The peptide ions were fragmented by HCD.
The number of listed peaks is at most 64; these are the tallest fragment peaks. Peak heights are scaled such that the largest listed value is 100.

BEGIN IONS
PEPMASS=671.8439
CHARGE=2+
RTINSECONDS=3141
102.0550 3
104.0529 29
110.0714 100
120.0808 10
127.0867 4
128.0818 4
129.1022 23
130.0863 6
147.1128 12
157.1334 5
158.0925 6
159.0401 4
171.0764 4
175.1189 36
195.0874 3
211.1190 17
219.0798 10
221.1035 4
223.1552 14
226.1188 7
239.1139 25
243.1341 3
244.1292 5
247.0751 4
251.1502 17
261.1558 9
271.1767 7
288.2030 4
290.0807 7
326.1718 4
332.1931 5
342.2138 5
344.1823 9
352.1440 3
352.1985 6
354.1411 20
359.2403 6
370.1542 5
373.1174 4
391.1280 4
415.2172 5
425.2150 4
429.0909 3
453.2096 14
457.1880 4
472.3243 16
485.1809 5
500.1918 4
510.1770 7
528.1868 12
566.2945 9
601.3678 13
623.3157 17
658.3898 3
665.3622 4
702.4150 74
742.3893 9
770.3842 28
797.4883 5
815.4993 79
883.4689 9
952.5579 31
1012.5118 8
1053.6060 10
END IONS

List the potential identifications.
[Carbamyl]-DMTHLTELALR
Confidence: high
Could also be: -

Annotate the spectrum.
imm. H: 110.0714
y7: 815.4993
y6: 702.4150
y1: 175.1189
y8: 952.5579
imm. M: 104.0529
int. TH: 239.1139
int. HL: 251.1502
int. TH-CO: 211.1190
y4: 472.3243
int. HL-CO: 223.1552
y5: 601.3678
b4: 528.1868
y9: 1053.6060
int. LTE: 344.1823
b2: 290.0807
b4-H2O: 510.1770
y2-NH3: 271.1767
y1-NH3: 158.0925
int. THL: 352.1985
y3: 359.2403
int. TELA: 415.2172
int. MTH: 370.1542
y7-H2O: 797.4883
y3-NH3: 342.2138
b1: 159.0401
a4: 500.1918
y2: 288.2030
int. TH-H2O: 221.1035
b3: 391.1280
int. LTE-H2O: 326.1718
b3-H2O: 373.1174
imm. E: 102.0550
int. EL: 243.1341
int. MTH-H2O: 352.1440

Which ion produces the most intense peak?
The ion observed at m/z 110.0714 is imm. H. It represents the immonium ion of histidine.

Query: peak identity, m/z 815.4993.
The ion y7 gives the peak at m/z 815.4993; it corresponds to the last 7 residues (LTELALR), charge 1+.

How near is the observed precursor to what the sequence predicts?
Compared with the calculated m/z (671.8428), the error amounts to +1.6 ppm.

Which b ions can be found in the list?
b1, b2, b3 and b4.